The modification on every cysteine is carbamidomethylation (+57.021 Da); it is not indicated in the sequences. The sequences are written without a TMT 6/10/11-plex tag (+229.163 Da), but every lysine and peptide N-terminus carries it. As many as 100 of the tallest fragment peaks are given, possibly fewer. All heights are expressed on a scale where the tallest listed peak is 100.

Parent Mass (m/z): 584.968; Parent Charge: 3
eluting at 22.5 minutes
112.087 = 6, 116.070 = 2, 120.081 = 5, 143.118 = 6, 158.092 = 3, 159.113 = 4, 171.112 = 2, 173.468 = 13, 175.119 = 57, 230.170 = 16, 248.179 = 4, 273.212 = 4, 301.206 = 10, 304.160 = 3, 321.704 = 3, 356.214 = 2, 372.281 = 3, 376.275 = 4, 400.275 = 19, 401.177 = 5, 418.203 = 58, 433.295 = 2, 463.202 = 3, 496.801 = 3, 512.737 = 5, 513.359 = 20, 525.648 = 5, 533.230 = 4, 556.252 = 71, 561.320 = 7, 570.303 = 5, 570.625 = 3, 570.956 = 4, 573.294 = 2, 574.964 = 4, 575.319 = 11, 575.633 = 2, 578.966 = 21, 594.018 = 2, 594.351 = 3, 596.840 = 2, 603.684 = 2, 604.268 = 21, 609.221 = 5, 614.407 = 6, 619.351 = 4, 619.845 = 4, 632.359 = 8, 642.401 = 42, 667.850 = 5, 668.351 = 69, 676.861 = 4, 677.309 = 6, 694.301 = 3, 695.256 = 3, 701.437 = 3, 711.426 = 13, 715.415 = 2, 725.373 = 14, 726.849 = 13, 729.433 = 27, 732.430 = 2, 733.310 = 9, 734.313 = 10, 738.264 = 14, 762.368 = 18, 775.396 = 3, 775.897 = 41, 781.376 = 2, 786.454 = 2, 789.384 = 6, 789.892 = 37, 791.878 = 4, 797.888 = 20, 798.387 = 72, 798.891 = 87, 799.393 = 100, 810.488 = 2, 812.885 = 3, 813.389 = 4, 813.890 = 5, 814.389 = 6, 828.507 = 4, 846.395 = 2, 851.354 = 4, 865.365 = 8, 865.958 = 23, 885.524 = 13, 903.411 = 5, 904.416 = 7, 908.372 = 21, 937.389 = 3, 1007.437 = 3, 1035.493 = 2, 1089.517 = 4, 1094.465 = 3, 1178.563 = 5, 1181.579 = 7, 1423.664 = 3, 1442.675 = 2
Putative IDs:
1) AVLESVGIEADNER with a sodium ion in place of a proton (+21.982 Da); the site is not settled (confidence 90%)
From protein: 60S acidic ribosomal protein P2-like protein (CTHT_0009060, G0S079)
Position in protein: 25-38
Protein's organism: Chaetomium thermophilum
Interpreted peaks:
175.12 → y1
304.16 → y2
418.20 → y3
533.23 → y4
604.27 → y5
463.20 → y8++
512.74 → y9++
556.25 → y10++
677.31 → y12++
726.85 → y13++
301.21 → b1
400.28 → b2
513.36 → b3
642.40 → b4
729.43 → b5
828.51 → b6
885.52 → b7
158.09 → y1-NH3
401.18 → y3-NH3
738.26 → y6-NH3
851.35 → y7-NH3
908.37 → y8-NH3
1007.44 → y9-NH3
1094.47 → y10-NH3
711.43 → b5-H2O
810.49 → b6-H2O
273.21 → a1
372.28 → a2
614.41 → a4
701.44 → a5
578.97 → prec-H2O+++
112.09 → imm. R-NH3
230.17 → whole tag

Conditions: The sample comes from Thermochaetoides thermophila. The proteins were cleaved with trypsin. Peptides were fragmented with HCD and the spectra were recorded on Q Exactive Plus.